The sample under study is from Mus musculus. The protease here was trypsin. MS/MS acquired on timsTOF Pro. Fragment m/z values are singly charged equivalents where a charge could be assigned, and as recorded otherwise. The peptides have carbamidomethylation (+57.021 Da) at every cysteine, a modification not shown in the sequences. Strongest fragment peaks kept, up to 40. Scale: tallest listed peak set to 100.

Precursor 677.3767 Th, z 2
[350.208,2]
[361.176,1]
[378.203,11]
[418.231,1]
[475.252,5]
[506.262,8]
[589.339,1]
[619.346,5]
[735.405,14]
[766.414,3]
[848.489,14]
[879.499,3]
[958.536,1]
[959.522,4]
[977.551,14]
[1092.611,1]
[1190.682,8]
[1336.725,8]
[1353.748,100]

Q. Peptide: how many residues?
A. Residue count: 11.

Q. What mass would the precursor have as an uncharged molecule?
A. 1352.739 Da, i.e. (m/z − 1.00728) × 2.

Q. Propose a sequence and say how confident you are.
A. YK(+86.04)QIFLGGVDK
Confidence in the match: 0.90

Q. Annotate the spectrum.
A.
418.231 y4
475.252 y5
735.405 y7
848.489 y8
1190.682 y10
378.203 b2
506.262 b3
619.346 b4
766.414 b5
879.499 b6
1092.611 b9
958.536 y9-H2O
959.522 y9-NH3
361.176 b2-NH3
350.208 a2
1353.748 parent

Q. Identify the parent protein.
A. ADP/ATP translocase 2 (Slc25a5, P51881), residues 95 to 105.